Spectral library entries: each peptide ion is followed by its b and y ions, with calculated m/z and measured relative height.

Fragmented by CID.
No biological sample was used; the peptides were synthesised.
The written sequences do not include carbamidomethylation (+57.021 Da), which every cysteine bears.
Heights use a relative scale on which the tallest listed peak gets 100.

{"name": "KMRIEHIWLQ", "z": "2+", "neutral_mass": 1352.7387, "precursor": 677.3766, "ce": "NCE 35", "mz": [260.143, 260.160, 398.218, 413.216, 416.244, 446.240, 529.328, 547.800, 547.809, 559.324, 604.342, 613.329, 658.370, 696.383, 795.429, 825.425, 908.513, 938.509, 1094.593, 1094.611, 1207.677, 1225.651], "intensity": [15, 15, 9, 3, 12, 3, 8, 26, 26, 9, 100, 58, 35, 7, 16, 11, 5, 6, 14, 14, 74, 7], "ann": ["b2", "y2", "b6^2+", "y6^2+", "b3", "y3", "b4", "b8^2+", "y8^2+", "y4", "b9^2+", "y9^2+", "b5", "y5", "b6", "y6", "b7", "y7", "b8", "y8", "b9", "y9"]}

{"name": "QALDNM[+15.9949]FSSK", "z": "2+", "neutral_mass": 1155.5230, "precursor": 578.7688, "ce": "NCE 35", "mz": [200.103, 234.145, 308.144, 313.187, 321.177, 365.165, 422.679, 428.214, 468.245, 479.221, 514.740, 542.257, 615.281, 689.292, 729.324, 836.361, 844.351, 923.393, 957.435, 1010.425, 1028.472], "intensity": [10, 40, 2, 13, 55, 16, 17, 11, 54, 90, 9, 12, 43, 4, 87, 6, 100, 12, 60, 9, 5], "ann": ["b2", "y2", "y5^2+", "b3", "y3", "y6^2+", "y7^2+", "b4", "y4", "y8^2+", "y9^2+", "b5", "y5", "b6", "y6", "b7", "y7", "b8", "y8", "b9", "y9"]}

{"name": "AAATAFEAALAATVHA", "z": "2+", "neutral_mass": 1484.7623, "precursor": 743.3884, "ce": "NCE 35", "mz": [214.119, 227.114, 315.166, 326.182, 377.216, 386.203, 427.230, 477.256, 498.267, 533.272, 550.790, 569.304, 586.309, 636.833, 672.351, 682.388, 698.865, 707.870, 753.425, 804.389, 824.462, 917.473, 953.505, 988.510, 1059.547, 1100.573, 1160.595, 1171.611, 1259.663, 1272.658, 1343.695, 1396.722], "intensity": [1, 7, 2, 5, 1, 5, 45, 4, 35, 2, 2, 4, 11, 9, 10, 17, 100, 31, 14, 11, 5, 8, 3, 33, 51, 12, 3, 1, 4, 2, 1, 1], "ann": ["b3", "y2", "b4", "y3", "y8^2+", "b5", "y4", "y10^2+", "y5", "b6", "y11^2+", "y6", "y12^2+", "y13^2+", "y14^2+", "y7", "b15^2+", "y15^2+", "y8", "b9", "y9", "b10", "y10", "b11", "b12", "y11", "b13", "y12", "b14", "y13", "y14", "b15"]}

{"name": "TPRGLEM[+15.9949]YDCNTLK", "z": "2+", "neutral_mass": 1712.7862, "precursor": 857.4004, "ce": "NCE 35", "mz": [260.197, 355.209, 361.245, 401.200, 412.230, 457.208, 475.287, 525.314, 540.245, 595.247, 620.260, 635.318, 654.357, 677.282, 680.300, 727.806, 750.345, 758.350, 784.348, 801.392, 806.877, 913.408, 964.456, 1060.444, 1079.483, 1189.486, 1239.513, 1302.570, 1353.556, 1359.592, 1454.604, 1567.688], "intensity": [5, 4, 6, 1, 3, 1, 6, 7, 2, 3, 5, 100, 34, 7, 1, 16, 14, 39, 10, 12, 8, 7, 9, 17, 78, 4, 9, 1, 7, 12, 11, 20], "ann": ["y2", "b3", "y3", "b7^2+", "b4", "y7^2+", "y4", "b5", "b9^2+", "y9^2+", "b10^2+", "y5", "b6", "b11^2+", "y11^2+", "b12^2+", "y6", "y12^2+", "b13^2+", "b7", "y13^2+", "y7", "b8", "y8", "b9", "y9", "b10", "y10", "b11", "y11", "b12", "b13"]}

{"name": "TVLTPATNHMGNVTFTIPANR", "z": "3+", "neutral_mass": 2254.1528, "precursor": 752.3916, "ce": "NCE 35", "mz": [229.130, 285.672, 289.162, 314.207, 336.195, 360.199, 409.730, 415.255, 457.252, 460.253, 468.251, 509.788, 512.308, 533.771, 562.282, 570.336, 583.345, 595.320, 619.303, 660.840, 671.383, 684.393, 719.361, 729.370, 786.391, 798.436, 818.452, 836.915, 872.433, 919.500, 920.960, 935.495, 948.488, 1041.028, 1066.535, 1077.560, 1123.556, 1132.611, 1189.632, 1237.599, 1320.673, 1336.668, 1437.715, 1584.784, 1685.832, 1798.916], "intensity": [1, 1, 1, 2, 1, 1, 1, 9, 34, 1, 1, 1, 1, 1, 1, 7, 1, 1, 3, 3, 13, 2, 6, 1, 1, 1, 11, 2, 3, 12, 100, 1, 1, 1, 1, 1, 1, 1, 1, 1, 1, 1, 1, 1, 1, 1], "ann": ["y4^2+", "y5^2+", "y2", "b3", "y6^2+", "y3", "y7^2+", "b4", "y4", "y8^2+", "b9^2+", "y9^2+", "b5", "b10^2+", "b11^2+", "y5", "b6", "y11^2+", "b12^2+", "y12^2+", "y6", "b7", "b14^2+", "y13^2+", "y14^2+", "b8", "y7", "y15^2+", "y16^2+", "y8", "y17^2+", "b9", "b18^2+", "b20^2+", "b10", "y20^2+", "b11", "y10", "y11", "b12", "y12", "b13", "b14", "b15", "b16", "b17"]}

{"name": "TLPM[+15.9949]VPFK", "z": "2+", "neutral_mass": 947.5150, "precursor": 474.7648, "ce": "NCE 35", "mz": [147.113, 215.139, 294.181, 312.192, 319.173, 367.699, 391.234, 424.241, 459.227, 490.302, 558.296, 637.338, 655.348, 734.391, 802.417, 847.475], "intensity": [1, 20, 1, 1, 1, 100, 1, 1, 1, 1, 1, 1, 1, 72, 1, 1], "ann": ["y1", "b2", "y2", "b3", "y5^2+", "y6^2+", "y3", "y7^2+", "b4", "y4", "b5", "y5", "b6", "y6", "b7", "y7"]}

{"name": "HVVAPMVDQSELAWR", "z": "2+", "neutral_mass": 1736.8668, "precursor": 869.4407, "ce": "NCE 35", "mz": [336.203, 361.198, 407.240, 425.218, 432.235, 445.230, 489.247, 502.743, 504.293, 545.319, 552.278, 597.285, 617.798, 635.333, 666.324, 674.362, 701.843, 734.402, 751.377, 761.394, 800.911, 849.429, 889.453, 977.487, 1004.480, 1064.519, 1103.548, 1193.562, 1234.589, 1306.646, 1331.641, 1377.683, 1402.678, 1501.747, 1563.762, 1600.815], "intensity": [8, 1, 23, 1, 2, 1, 1, 1, 1, 4, 1, 1, 1, 3, 9, 3, 3, 7, 1, 3, 2, 10, 13, 2, 10, 1, 7, 3, 4, 4, 100, 3, 40, 72, 3, 4], "ann": ["b3", "y2", "b4", "b8^2+", "y3", "y7^2+", "b9^2+", "y8^2+", "b5", "y4", "y9^2+", "b11^2+", "y10^2+", "b6", "y11^2+", "y5", "y12^2+", "b7", "y13^2+", "y6", "y14^2+", "b8", "y7", "b9", "y8", "b10", "y9", "b11", "y10", "b12", "y11", "b13", "y12", "y13", "b14", "y14"]}

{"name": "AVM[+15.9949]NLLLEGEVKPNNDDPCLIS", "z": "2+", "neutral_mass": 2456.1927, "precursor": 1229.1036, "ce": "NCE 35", "mz": [432.191, 492.249, 545.275, 589.301, 636.798, 657.360, 658.359, 686.332, 704.328, 771.443, 819.355, 900.428, 900.486, 933.398, 934.957, 957.507, 983.483, 1013.512, 1047.441, 1063.498, 1070.533, 1086.550, 1120.040, 1144.051, 1144.494, 1185.618, 1193.585, 1272.589, 1313.713, 1371.657, 1410.766, 1500.700, 1524.809, 1557.721, 1638.852, 1686.764, 1753.879, 1799.848, 1868.906, 1912.932, 1965.959], "intensity": [1, 1, 3, 19, 1, 1, 5, 1, 2, 7, 2, 21, 21, 2, 2, 6, 1, 1, 2, 7, 4, 34, 42, 5, 98, 100, 1, 54, 24, 12, 1, 6, 4, 24, 5, 9, 8, 7, 35, 4, 1], "ann": ["b4", "y4", "b5", "y5", "y11^2+", "b12^2+", "b6", "y12^2+", "y6", "b7", "y7", "y16^2+", "b8", "y8", "b17^2+", "b9", "b18^2+", "y18^2+", "y9", "b19^2+", "y19^2+", "b10", "b20^2+", "y20^2+", "y10", "b11", "y21^2+", "y11", "b12", "y12", "b13", "y13", "b14", "y14", "b15", "y15", "b16", "y16", "b17", "y17", "b18"]}

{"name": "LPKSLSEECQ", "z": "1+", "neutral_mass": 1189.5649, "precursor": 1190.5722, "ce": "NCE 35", "mz": [339.239, 426.271, 436.150, 539.355, 565.192, 626.387, 652.224, 755.430, 765.308, 852.340, 884.472, 980.435, 1044.503, 1077.488], "intensity": [1, 2, 1, 9, 1, 7, 6, 30, 7, 19, 65, 100, 79, 24], "ann": ["b3", "b4", "y3", "b5", "y4", "b6", "y5", "b7", "y6", "y7", "b8", "y8", "b9", "y9"]}

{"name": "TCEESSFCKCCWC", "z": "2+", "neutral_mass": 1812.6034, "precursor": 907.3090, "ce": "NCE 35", "mz": [262.086, 365.128, 391.128, 487.161, 520.171, 525.158, 565.218, 604.211, 607.203, 645.233, 647.727, 685.189, 694.235, 712.249, 725.249, 776.770, 813.284, 818.288, 841.303, 856.785, 973.315, 1001.334, 1120.383, 1129.429, 1207.415, 1289.459, 1294.447, 1449.490, 1552.532, 1635.569], "intensity": [2, 20, 7, 3, 13, 15, 3, 2, 12, 5, 5, 23, 10, 5, 10, 30, 56, 100, 17, 3, 57, 22, 41, 26, 36, 21, 37, 49, 15, 17], "ann": ["b2", "y2", "b3", "y6^2+", "b4", "y3", "b9^2+", "y8^2+", "b5", "b10^2+", "y9^2+", "y4", "b6", "y10^2+", "b11^2+", "y11^2+", "y5", "b12^2+", "b7", "y12^2+", "y6", "b8", "y7", "b9", "y8", "b10", "y9", "b11", "y11", "b12"]}

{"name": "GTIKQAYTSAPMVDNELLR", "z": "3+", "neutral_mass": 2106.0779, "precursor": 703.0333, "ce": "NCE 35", "mz": [201.147, 272.160, 288.203, 300.179, 380.203, 381.711, 400.255, 401.287, 432.235, 475.751, 495.258, 511.269, 528.314, 530.330, 543.784, 559.796, 579.303, 599.351, 622.819, 625.316, 644.373, 673.343, 674.850, 754.874, 759.400, 762.414, 789.385, 790.393, 853.906, 854.422, 858.468, 863.462, 910.448, 918.470, 950.494, 966.990, 975.012, 989.508, 1021.531, 1086.561, 1118.584, 1157.598, 1244.630, 1249.625, 1348.693, 1463.720], "intensity": [1, 10, 5, 1, 1, 1, 1, 2, 2, 3, 1, 8, 1, 2, 100, 1, 7, 2, 1, 4, 4, 4, 16, 1, 11, 8, 2, 1, 4, 4, 8, 3, 12, 6, 4, 12, 1, 2, 36, 52, 1, 2, 1, 1, 1, 1], "ann": ["y3^2+", "b3", "y2", "b6^2+", "y6^2+", "b7^2+", "b4", "y3", "b8^2+", "b9^2+", "y8^2+", "b10^2+", "b5", "y4", "y9^2+", "b11^2+", "y10^2+", "b6", "y11^2+", "b12^2+", "y5", "y12^2+", "b13^2+", "y13^2+", "y6", "b7", "b15^2+", "y14^2+", "b16^2+", "y15^2+", "y7", "b8", "b17^2+", "y16^2+", "b9", "b18^2+", "y17^2+", "y8", "b10", "y9", "b11", "y10", "y11", "b12", "b13", "b14"]}

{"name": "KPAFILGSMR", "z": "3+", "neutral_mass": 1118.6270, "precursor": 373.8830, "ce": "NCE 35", "mz": [153.583, 175.119, 197.099, 222.634, 225.610, 226.155, 279.176, 282.152, 297.192, 306.159, 335.718, 338.694, 364.229, 393.191, 407.745, 412.228, 444.261, 450.213, 473.265, 557.345, 563.297, 670.429, 676.381, 727.450, 814.482], "intensity": [1, 1, 2, 1, 13, 13, 7, 39, 1, 5, 87, 1, 13, 11, 2, 1, 14, 100, 1, 73, 12, 8, 1, 1, 1], "ann": ["y2^2+", "y1", "y3^2+", "b4^2+", "y4^2+", "b2", "b5^2+", "y5^2+", "b3", "y2", "b6^2+", "y6^2+", "b7^2+", "y3", "b8^2+", "y7^2+", "b4", "y4", "b9^2+", "b5", "y5", "b6", "y6", "b7", "b8"]}